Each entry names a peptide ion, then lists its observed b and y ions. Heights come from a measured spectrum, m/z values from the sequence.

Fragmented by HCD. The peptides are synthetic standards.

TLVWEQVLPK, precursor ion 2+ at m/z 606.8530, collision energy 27
147.11 3 y1
215.14 94 b2
244.17 38 y2
314.21 21 b3
357.25 13 y3
450.25 8 y7++
456.32 4 y4
499.79 20 y8++
500.29 13 b4
556.33 1 y9++
584.38 11 y5
629.33 2 b5
713.42 39 y6
757.39 2 b6
856.46 5 b7
899.50 100 y7
969.54 4 b8
998.57 71 y8
1111.65 1 y9

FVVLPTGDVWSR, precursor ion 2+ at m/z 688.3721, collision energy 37
175.12 14 y1
247.14 99 b2
346.21 24 b3
448.23 5 y3
459.23 13 y8++
547.30 24 y4
662.33 3 y5
719.35 7 y6
820.39 15 y7
917.45 100 y8
1030.53 15 y9
1129.60 12 y10

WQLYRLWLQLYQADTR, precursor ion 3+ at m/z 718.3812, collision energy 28
175.12 35 y1
276.17 39 y2
315.15 27 b2
377.18 6 y6++
462.23 22 y4
523.78 6 b7++
590.29 27 y5
644.35 25 b9++
700.90 7 b10++
753.35 63 y6
863.46 28 y13++
866.44 37 y7
920.00 100 y14++
984.03 24 y15++
994.50 24 y8
1046.56 20 b7
1107.58 7 y9
1159.64 23 b8

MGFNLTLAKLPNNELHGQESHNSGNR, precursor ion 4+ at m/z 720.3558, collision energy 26
175.12 4 y1
189.07 15 b2
336.14 14 b3
342.66 3 y6++
346.18 2 y3
386.18 6 y7++
408.18 3 y11+++
433.22 6 y4
445.88 3 y12+++
450.18 14 b4
543.24 13 y10++
547.26 11 y5
563.26 15 b5
597.27 27 y16+++
611.77 24 y11++
634.96 11 y17+++
664.31 4 b6
668.31 14 y12++
677.66 14 y18+++
684.32 4 y6
701.34 33 y19+++
732.83 3 y13++
739.04 31 y20+++
771.35 5 y7
772.40 3 b14++
772.72 100 y21+++
777.40 3 b7
789.85 7 y14++
810.41 35 y22+++
816.07 2 b22+++
846.88 6 y15++
848.43 44 y23+++
848.43 44 b8
895.40 94 y16++
897.45 18 y24+++
897.47 18 b16++
900.39 3 y8
916.46 50 y25+++
951.94 26 y17++
976.53 3 b9
1015.99 13 y18++
1028.45 3 y9
1051.51 14 y19++
1054.53 2 b19++
1085.47 8 y10
1089.61 3 b10
1108.05 4 y20++
1158.58 2 y21++
1222.53 2 y11

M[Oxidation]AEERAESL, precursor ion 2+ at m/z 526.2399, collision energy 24
132.10 28 y1
219.08 54 b2
219.13 100 y2
348.12 24 b3
348.18 4 y3
352.66 2 b6++
417.18 42 b7++
460.69 96 b8++
477.16 6 b4
575.31 15 y5
633.27 7 b5
704.36 44 y6
904.44 28 y8
920.38 32 b8

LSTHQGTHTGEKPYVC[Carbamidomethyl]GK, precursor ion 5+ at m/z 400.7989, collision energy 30
147.11 17 y1
204.13 24 y2
362.18 75 y6++
363.18 12 b7++
364.16 55 y3
463.23 58 y4
478.57 11 y13+++
519.26 25 y9++
521.25 9 y14+++
566.94 38 y15+++
569.78 35 y10++
626.30 49 y5
638.31 6 y11++
717.35 8 y13++
723.35 100 y6
725.36 14 b7
851.44 9 y7
1037.51 6 y9